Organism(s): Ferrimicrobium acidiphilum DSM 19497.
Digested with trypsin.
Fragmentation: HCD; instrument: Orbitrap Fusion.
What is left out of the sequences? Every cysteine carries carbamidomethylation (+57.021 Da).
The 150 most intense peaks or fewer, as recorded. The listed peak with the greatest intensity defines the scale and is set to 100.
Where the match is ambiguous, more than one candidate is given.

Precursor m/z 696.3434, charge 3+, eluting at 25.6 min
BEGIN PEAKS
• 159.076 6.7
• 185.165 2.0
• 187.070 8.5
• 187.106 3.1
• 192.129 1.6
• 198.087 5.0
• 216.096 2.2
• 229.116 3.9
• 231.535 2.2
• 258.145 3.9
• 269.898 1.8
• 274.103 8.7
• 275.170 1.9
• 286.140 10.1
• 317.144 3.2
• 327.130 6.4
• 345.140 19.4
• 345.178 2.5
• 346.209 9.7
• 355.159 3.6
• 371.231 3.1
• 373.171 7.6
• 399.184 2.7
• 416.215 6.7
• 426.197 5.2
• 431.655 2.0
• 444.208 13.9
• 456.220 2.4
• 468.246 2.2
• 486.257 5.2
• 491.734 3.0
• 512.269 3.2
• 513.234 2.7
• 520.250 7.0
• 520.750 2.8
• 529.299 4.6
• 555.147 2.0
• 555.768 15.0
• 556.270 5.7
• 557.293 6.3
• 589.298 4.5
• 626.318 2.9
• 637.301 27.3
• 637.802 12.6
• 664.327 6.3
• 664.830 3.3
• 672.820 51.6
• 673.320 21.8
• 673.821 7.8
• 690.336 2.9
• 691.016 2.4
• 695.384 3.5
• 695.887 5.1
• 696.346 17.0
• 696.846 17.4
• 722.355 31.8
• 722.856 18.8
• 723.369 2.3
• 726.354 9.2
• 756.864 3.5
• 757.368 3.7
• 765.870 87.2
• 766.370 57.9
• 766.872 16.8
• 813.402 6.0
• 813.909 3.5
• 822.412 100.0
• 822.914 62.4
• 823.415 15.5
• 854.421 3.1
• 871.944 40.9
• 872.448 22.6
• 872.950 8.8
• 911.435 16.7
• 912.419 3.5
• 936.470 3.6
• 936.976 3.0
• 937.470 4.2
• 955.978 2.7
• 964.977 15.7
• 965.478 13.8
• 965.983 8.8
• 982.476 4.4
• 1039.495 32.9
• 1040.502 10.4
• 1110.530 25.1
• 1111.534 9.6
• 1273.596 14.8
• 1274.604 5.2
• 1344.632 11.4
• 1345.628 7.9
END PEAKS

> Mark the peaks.
- 275.17: y3
- 346.21: y4
- 589.30: y6
- 726.35: y7
- 854.42: y8
- 911.44: y9
- 456.22: y9^2
- 982.48: y10
- 491.73: y10^2
- 1039.50: y11
- 520.25: y11^2
- 1110.53: y12
- 555.77: y12^2
- 1273.60: y13
- 637.30: y13^2
- 1344.63: y14
- 672.82: y14^2
- 722.36: y15^2
- 765.87: y16^2
- 822.41: y17^2
- 871.94: y18^2
- 936.47: y19^2
- 964.98: y20^2
- 159.08: b2
- 216.10: b3
- 345.14: b4
- 444.21: b5
- 557.29: b6
- 258.15: y3-17
- 756.86: y16-18^2
- 813.40: y17-18^2
- 955.98: y20-18^2
- 198.09: b3-18
- 327.13: b4-18
- 426.20: b5-18
- 626.32: b7-18
- 317.14: a4
- 416.22: a5
- 529.30: a6
- 690.34: p-18^3
- 696.35: p^3
- 187.07: int(GE)
- 187.11: int(SV)
- 229.12: int(EV)
- 274.10: int(SGE)
- 286.14: int(GEV)
- 371.23: int(LSVA)
- 373.17: int(SGEV)
- 520.75: y11^2 13C
- 556.27: y12^2 13C
- 637.80: y13^2 13C
- 673.32: y14^2 13C
- 673.82: y14^2 13C2
- 722.86: y15^2 13C
- 757.37: y16-18^2 13C
- 766.37: y16^2 13C
- 766.87: y16^2 13C2
- 813.91: y17-18^2 13C
- 822.91: y17^2 13C
- 823.42: y17^2 13C2
- 872.45: y18^2 13C
- 872.95: y18^2 13C2
- 936.98: y19^2 13C
- 937.47: y19^2 13C2
- 965.48: y20^2 13C
- 965.98: y20^2 13C2
- 1040.50: y11 13C
- 1111.53: y12 13C
- 1274.60: y13 13C
- 1345.63: y14 13C

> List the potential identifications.
ASGEVLSVAYAGAGQHQDAGAK
Conf.: 99%

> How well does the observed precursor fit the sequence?
Error in ppm: +0.2 (calculated m/z 696.3433).